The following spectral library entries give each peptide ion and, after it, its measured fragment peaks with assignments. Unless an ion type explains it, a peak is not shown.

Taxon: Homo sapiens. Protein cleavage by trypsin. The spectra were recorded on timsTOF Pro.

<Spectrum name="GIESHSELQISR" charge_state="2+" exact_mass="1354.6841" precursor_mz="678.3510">
<data>
<peak mz="832.451" intensity="1000" assignment="y7"/>
<peak mz="593.300" intensity="519" assignment="y10^2+"/>
<peak mz="503.294" intensity="378" assignment="y4"/>
<peak mz="745.421" intensity="340" assignment="y6"/>
<peak mz="669.341" intensity="325" assignment="prec-H2O^2+"/>
<peak mz="969.503" intensity="273" assignment="y8"/>
<peak mz="584.291" intensity="261" assignment="y10-H2O^2+"/>
<peak mz="485.260" intensity="246" assignment="y8^2+"/>
<peak mz="528.776" intensity="194" assignment="y9^2+"/>
<peak mz="496.253" intensity="177" assignment="a5"/>
<peak mz="1056.540" intensity="160" assignment="y9"/>
<peak mz="524.247" intensity="153" assignment="b5"/>
<peak mz="616.378" intensity="145" assignment="y5"/>
<peak mz="611.281" intensity="103" assignment="b6"/>
<peak mz="981.457" intensity="102" assignment="b9"/>
<peak mz="814.451" intensity="90" assignment="y7-H2O"/>
<peak mz="485.280" intensity="89" assignment="y4-H2O"/>
<peak mz="1094.560" intensity="83" assignment="b10"/>
<peak mz="519.775" intensity="82" assignment="y9-H2O^2+"/>
</data>
</Spectrum>
Posterior probability: 99%

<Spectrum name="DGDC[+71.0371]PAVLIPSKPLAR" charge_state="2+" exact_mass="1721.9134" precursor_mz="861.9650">
<data>
<peak mz="768.473" intensity="1000" assignment="y7"/>
<peak mz="994.642" intensity="415" assignment="y9"/>
<peak mz="881.557" intensity="366" assignment="y8"/>
<peak mz="729.290" intensity="264" assignment="b7"/>
<peak mz="842.371" intensity="233" assignment="b8"/>
<peak mz="955.458" intensity="224" assignment="b9"/>
<peak mz="630.216" intensity="178" assignment="b6"/>
<peak mz="631.908" intensity="169" assignment="y12^2+ isotope"/>
<peak mz="631.402" intensity="152" assignment="y12^2+"/>
<peak mz="1261.796" intensity="130" assignment="y12"/>
<peak mz="434.136" intensity="100" assignment="a4"/>
<peak mz="718.429" intensity="82" assignment="y13^2+"/>
<peak mz="381.249" intensity="74" assignment="internal PAVL"/>
<peak mz="701.296" intensity="70" assignment="a7"/>
<peak mz="456.294" intensity="70" assignment="y4"/>
<peak mz="462.132" intensity="63" assignment="b4"/>
<peak mz="937.434" intensity="48" assignment="b9-H2O"/>
<peak mz="541.179" intensity="42" assignment="b5-H2O"/>
<peak mz="804.446" intensity="41" assignment="y15^2+"/>
<peak mz="1094.715" intensity="40" assignment="y10 isotope"/>
<peak mz="1093.714" intensity="36" assignment="y10"/>
<peak mz="602.224" intensity="29" assignment="a6"/>
<peak mz="343.145" intensity="26" assignment="internal C[+71.0371]PA"/>
<peak mz="268.166" intensity="26" assignment="internal PAV"/>
<peak mz="584.383" intensity="21" assignment="y5"/>
<peak mz="824.358" intensity="20" assignment="b8-H2O"/>
<peak mz="751.447" intensity="19" assignment="y7-NH3"/>
<peak mz="559.176" intensity="19" assignment="b5"/>
</data>
</Spectrum>
Posterior probability: 99%